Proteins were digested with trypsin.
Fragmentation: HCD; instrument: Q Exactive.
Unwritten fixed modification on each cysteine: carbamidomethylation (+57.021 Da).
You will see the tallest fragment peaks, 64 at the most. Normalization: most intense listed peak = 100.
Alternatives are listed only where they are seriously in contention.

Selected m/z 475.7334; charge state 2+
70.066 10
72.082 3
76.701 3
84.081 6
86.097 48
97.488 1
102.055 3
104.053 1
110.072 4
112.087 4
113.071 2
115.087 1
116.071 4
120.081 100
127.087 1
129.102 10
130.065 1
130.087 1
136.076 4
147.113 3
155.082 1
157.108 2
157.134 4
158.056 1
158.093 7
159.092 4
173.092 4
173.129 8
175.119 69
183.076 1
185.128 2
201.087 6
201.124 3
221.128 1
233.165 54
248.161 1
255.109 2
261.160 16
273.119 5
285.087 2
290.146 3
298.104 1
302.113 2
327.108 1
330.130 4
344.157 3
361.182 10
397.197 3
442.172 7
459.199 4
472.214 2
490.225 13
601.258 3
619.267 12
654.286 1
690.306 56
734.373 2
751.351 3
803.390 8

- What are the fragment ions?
  y1 +R (175.119) | y2 +D (290.146) | y3 +A (361.182) | y4 +E (490.225) | y5 +E (619.267) | y6 +A (690.306) | y7 +L (803.390) | b2 +FL (261.160) | y1-H2O (157.108) | y1-NH3 (158.093) | y2-NH3 (273.119) | y3-NH3 (344.157) | y4-H2O (472.214) | y5-H2O (601.258) | a2 (233.165) | int LA-CO (157.134) | int AE-CO (173.092) | int AE-H2O (183.076) | int LA (185.128) | int AE (201.087) | int AEE (330.130) | Imm-L/I (86.097) | Imm-E (102.055) | Imm-R-NH3 (112.087) | Imm-F (120.081)

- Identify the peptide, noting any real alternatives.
  * FLAEEADR (0.99)

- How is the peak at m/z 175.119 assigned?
  You are looking at y1 at m/z 175.119, which corresponds to the last residue (R), charge 1+.